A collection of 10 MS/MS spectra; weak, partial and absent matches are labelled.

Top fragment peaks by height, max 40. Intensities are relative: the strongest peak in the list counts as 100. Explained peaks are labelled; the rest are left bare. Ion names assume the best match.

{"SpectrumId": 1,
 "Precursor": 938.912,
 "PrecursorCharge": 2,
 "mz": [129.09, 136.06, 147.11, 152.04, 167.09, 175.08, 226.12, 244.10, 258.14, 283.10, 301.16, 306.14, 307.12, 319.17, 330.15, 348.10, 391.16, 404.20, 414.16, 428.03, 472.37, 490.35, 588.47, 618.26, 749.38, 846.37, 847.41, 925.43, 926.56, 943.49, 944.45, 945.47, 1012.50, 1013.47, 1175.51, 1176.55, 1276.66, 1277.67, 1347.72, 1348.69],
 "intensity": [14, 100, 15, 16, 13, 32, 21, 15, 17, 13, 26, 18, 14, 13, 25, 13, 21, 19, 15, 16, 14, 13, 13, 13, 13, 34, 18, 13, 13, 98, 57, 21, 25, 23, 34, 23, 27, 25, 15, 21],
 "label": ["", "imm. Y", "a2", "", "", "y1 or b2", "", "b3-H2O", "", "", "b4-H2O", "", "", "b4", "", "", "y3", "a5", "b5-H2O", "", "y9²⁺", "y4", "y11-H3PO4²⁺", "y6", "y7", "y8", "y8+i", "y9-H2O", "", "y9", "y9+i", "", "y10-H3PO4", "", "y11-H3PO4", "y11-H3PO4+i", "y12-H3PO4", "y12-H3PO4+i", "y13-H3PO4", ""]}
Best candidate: SSSGLATYS(+79.97)PPMGAVSER (fairly confident)
Molecular formula: C75H122N21O31PS
Residues whose order the peaks leave open: S1-G4, L5-S9, G13-A14, S16-R18

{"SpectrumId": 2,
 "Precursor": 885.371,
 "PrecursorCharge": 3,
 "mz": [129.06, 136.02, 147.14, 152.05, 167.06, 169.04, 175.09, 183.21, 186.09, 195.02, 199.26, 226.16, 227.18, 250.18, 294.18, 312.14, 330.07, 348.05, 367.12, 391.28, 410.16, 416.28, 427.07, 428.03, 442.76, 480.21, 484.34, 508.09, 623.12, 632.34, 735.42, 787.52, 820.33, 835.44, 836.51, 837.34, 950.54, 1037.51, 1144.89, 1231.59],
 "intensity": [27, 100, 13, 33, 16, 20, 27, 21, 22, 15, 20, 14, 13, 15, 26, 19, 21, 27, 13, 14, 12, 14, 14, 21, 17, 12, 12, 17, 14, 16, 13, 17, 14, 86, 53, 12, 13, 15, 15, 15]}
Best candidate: not identified

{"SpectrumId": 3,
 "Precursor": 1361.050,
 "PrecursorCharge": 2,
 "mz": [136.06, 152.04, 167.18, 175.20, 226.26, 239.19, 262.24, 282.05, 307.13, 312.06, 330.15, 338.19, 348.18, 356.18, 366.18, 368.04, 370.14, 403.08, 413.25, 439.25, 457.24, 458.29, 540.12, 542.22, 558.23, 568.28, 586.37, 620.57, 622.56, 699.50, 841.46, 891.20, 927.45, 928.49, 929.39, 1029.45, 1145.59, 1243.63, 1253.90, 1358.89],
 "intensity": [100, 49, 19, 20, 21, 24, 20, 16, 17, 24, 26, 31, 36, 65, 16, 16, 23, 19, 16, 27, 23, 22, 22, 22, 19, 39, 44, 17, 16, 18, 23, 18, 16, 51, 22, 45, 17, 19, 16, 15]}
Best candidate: unassigned

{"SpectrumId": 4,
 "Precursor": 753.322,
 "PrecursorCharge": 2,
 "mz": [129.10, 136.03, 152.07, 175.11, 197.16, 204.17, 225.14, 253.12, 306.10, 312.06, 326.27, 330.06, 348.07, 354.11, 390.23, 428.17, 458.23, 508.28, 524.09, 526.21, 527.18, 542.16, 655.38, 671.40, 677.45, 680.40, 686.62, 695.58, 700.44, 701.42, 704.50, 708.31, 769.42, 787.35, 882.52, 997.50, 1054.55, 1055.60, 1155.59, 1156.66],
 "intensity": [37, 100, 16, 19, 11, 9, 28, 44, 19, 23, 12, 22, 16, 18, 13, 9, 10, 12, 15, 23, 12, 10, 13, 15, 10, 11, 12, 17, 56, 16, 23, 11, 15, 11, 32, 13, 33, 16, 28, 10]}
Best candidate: unassigned

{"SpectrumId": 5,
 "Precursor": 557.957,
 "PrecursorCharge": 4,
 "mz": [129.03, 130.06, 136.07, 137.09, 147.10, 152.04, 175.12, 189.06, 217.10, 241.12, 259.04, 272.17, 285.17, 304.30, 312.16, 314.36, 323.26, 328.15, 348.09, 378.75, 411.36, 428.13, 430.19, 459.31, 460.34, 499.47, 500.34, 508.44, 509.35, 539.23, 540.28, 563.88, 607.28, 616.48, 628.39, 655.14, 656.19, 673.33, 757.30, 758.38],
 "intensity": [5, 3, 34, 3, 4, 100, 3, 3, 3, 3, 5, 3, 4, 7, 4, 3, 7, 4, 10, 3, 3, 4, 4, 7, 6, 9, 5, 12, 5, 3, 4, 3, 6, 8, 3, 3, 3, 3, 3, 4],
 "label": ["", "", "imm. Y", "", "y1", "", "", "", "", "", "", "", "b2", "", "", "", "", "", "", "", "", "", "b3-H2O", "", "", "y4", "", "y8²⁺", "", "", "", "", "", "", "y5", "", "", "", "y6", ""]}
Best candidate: HFYS(+79.97)SSES(+79.97)EEEEESHKK (doubtful) / HFYS(+79.97)S(+79.97)SESEEEEESHKK (doubtful) / HFYS(+79.97)SS(+79.97)ESEEEEESHKK (doubtful) / HFYSS(+79.97)SES(+79.97)EEEEESHKK (doubtful)

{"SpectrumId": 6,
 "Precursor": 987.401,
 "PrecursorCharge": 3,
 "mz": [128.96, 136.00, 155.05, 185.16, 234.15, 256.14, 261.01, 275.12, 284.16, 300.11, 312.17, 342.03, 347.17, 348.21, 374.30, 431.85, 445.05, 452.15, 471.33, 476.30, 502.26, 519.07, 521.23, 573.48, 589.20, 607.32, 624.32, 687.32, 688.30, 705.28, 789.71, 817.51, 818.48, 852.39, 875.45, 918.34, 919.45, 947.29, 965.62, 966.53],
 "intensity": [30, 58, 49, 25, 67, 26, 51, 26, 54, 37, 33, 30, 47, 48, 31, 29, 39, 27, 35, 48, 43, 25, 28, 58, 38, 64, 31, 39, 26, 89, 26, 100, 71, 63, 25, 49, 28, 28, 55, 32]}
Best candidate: unidentified

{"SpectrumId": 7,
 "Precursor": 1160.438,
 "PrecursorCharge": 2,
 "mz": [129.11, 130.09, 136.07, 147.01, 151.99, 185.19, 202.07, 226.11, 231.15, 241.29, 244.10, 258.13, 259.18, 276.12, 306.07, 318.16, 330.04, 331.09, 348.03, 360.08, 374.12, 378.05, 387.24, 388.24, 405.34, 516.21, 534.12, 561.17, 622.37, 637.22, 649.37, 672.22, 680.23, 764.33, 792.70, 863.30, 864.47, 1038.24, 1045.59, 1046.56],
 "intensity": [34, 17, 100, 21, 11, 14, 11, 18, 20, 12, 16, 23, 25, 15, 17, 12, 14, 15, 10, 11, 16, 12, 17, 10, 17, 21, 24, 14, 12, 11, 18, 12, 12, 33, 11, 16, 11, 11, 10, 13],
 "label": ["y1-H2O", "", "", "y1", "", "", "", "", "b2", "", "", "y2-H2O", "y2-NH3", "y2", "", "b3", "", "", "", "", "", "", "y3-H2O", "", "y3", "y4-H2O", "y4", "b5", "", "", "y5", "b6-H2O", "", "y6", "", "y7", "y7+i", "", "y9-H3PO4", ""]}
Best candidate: DDSNEEENKDS(+79.97)LVDDEEEK picked at isotope +1 (fairly confident)
Molecular formula: C87H136N23O49P
Residues whose order the peaks leave open: N4-E5, E6-L12

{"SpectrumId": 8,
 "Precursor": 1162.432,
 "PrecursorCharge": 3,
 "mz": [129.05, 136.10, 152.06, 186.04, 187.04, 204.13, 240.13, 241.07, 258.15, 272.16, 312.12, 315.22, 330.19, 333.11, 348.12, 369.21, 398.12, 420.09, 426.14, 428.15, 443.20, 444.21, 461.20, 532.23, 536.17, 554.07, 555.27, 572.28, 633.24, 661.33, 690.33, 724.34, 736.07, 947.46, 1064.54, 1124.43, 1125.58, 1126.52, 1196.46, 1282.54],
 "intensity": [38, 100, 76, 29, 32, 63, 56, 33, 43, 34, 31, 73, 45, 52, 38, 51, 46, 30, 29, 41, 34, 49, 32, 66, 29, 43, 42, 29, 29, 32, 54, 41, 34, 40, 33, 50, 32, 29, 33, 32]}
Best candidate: no reliable match

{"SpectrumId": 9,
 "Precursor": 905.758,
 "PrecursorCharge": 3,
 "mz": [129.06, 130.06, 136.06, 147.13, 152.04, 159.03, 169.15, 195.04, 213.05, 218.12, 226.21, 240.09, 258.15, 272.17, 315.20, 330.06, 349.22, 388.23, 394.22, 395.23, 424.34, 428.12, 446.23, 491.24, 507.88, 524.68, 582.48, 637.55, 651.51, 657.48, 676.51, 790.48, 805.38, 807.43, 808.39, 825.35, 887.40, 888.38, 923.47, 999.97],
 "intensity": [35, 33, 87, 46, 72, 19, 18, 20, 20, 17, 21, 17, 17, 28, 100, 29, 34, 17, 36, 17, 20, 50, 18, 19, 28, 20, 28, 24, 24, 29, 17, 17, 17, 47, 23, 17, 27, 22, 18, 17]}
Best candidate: unassigned

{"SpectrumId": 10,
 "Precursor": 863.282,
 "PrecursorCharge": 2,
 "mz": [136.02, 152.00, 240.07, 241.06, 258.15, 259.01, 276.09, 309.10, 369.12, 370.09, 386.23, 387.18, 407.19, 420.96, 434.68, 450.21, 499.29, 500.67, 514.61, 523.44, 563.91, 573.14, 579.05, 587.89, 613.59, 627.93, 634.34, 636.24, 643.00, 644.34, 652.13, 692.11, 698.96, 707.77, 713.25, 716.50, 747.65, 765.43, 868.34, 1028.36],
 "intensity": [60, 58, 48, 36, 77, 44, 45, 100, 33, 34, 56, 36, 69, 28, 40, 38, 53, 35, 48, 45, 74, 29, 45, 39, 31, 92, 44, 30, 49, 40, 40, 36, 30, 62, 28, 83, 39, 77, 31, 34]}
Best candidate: no peptide assigned

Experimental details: Sampled organism(s): Mus musculus. The instrument in this experiment was Orbitrap Fusion Lumos. Fragment m/z values are accurate only to about 0.5.